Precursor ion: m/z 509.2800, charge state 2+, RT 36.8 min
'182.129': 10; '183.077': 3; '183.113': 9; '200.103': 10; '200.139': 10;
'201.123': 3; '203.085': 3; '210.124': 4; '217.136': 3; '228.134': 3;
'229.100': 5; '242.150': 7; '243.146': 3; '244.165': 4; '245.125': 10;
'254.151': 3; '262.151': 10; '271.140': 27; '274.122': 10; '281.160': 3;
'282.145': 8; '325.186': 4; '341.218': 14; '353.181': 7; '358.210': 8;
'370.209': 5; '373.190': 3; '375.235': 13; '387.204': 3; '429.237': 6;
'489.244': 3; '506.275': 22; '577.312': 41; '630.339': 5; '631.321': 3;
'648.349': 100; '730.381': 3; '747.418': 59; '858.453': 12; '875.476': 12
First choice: AAQVAAMLSR
Confidence in the match: 99%
PTMs: none | Calculated monoisotopic mass: 1016.5437 Da | Backbone bonds with an ion: 7 of 9 | Organism: Leishmania mexicana | Observed mass: 1016.545 Da
Peak identities: int LS-18 183.113 | int AQ 200.103 | int QV-28 200.139 | int LS 201.123 | int AM 203.085 | int QV 228.134 | int VAA 242.150 | a3 243.146 | y2-17 245.125 | y2 262.151 | b3 271.140 | int AAM 274.122 | b4-17 353.181 | y3-17 358.210 | b4 370.209 | int VAAM 373.190 | y3 375.235 | int AAML 387.204 | y8-18(2+) 429.237 | y4-17 489.244 | y4 506.275 | y5 577.312 | y6-18 630.339 | y6-17 631.321 | y6 648.349 | y7 747.418 | y8-17 858.453 | y8 875.476

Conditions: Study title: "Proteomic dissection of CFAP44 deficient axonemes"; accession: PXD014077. Source organism: Leishmania mexicana MHOM/GT/2001/U1103. Recorded for this sample: strain: MHOM/GT/2001/U1103 Cas9 T7; material: flagellar skeletons (axonemes) of promastigotes; genotype: parental (Cas9 T7); extract: detergent- and salt-insoluble flagellar skeleton fraction. Digestion: trypsin. How were the spectra acquired? On Q Exactive, using HCD.